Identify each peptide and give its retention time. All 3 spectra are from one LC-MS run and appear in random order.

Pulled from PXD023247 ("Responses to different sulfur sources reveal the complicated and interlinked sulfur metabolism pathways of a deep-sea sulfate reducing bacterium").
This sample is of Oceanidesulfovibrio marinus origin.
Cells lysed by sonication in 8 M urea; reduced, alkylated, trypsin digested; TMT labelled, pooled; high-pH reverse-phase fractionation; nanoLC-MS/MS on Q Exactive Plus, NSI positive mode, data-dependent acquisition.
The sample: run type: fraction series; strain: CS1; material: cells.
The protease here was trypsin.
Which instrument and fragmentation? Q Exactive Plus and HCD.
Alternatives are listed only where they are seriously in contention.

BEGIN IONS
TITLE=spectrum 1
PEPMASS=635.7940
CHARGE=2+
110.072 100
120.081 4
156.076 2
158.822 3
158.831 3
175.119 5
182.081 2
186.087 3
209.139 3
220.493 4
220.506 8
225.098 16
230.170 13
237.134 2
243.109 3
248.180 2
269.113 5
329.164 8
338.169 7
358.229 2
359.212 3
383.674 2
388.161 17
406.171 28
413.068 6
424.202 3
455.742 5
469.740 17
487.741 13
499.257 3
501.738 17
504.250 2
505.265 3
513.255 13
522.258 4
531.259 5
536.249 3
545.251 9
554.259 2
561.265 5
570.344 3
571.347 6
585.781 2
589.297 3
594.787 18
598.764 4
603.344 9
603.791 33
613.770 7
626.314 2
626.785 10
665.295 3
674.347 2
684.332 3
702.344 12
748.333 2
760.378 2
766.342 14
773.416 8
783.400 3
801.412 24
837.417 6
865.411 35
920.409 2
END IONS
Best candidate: [TMT6plex]-GAM[Oxidation]C[Carbamidomethyl]TVHSY (prob. 99%)
Fragment matches: y1 = 182.08, y2 = 269.11, y3 = 406.17, b2 = 358.23, b3 = 505.27, b4 = 665.30, b5 = 766.34, b6 = 865.41, b7²⁺ = 501.74, b8²⁺ = 545.25, y3-H2O = 388.16, b5-CH4SO = 702.34, b5-H2O = 748.33, b6-CH4SO = 801.41, b8-H2O²⁺ = 536.25, a6 = 837.42, precursor-CH4SO²⁺ = 603.79, precursor-H2O²⁺ = 626.79, int(VH-CO) = 209.14, int(HS) = 225.10, int(VH) = 237.13, H immonium = 110.07, whole tag = 230.17
RT: 11.9 min

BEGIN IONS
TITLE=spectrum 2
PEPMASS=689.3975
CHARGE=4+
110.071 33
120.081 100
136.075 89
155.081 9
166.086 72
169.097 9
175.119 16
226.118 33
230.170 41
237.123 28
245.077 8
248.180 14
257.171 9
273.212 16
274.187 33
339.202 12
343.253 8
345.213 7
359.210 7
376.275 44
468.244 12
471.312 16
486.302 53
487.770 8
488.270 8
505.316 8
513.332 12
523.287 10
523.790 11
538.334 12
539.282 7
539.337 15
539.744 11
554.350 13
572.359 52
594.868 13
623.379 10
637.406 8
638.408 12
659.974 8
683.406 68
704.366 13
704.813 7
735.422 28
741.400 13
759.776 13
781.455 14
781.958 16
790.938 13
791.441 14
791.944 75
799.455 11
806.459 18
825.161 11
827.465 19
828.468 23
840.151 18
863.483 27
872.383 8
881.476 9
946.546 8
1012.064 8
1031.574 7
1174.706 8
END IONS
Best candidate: [TMT6plex]-LQTYAGPALAEHVIK[TMT6plex]PQIEAF (prob. 99%)
Fragment matches: y1 = 166.09, y2 = 237.12, y6 = 704.37, y8 = 1174.71, y15²⁺ = 946.55, b1 = 343.25, b2 = 471.31, b3 = 572.36, b4 = 735.42, b5 = 806.46, b6 = 863.48, b8 = 1031.57, b12²⁺ = 741.40, b13²⁺ = 790.94, b19³⁺ = 840.15, b3-H2O = 554.35, int(GP) = 155.08, int(PA) = 169.10, int(PQ) = 226.12, int(PQI) = 339.20, int(PQIE) = 468.24, int(PQIEA) = 539.28, H immonium = 110.07, F immonium = 120.08, Y immonium = 136.08, whole tag = 230.17, b13²⁺+i = 791.44
RT: 51.4 min

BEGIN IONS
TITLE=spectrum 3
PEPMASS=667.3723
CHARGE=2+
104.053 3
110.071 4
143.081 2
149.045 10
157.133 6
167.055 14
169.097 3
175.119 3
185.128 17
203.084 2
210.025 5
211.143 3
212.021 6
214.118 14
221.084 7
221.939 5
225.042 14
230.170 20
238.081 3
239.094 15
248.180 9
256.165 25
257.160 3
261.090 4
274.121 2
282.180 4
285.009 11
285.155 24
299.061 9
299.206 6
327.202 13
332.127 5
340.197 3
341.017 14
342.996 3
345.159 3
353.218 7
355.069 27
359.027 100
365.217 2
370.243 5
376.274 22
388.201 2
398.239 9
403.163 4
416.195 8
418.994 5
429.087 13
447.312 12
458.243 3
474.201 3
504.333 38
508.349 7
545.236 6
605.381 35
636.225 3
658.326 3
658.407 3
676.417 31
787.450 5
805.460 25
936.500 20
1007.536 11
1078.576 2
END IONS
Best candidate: IAAAAMEATGAK[TMT6plex] (prob. 99%)
Fragment matches: y1 = 376.27, y2 = 447.31, y3 = 504.33, y4 = 605.38, y5 = 676.42, y6 = 805.46, y7 = 936.50, y8 = 1007.54, y9 = 1078.58, b2 = 185.13, b3 = 256.17, b4 = 327.20, b5 = 398.24, b7 = 658.33, y5-H2O = 658.41, y6-H2O = 787.45, a2 = 157.13, a4 = 299.21, a5 = 370.24, int(AAA) = 214.12, int(AAM) = 274.12, int(AAAA) = 285.16, int(AME) = 332.13, int(AAAM) = 345.16, int(AAME) = 403.16, M immonium = 104.05, whole tag = 230.17
RT: 20.6 min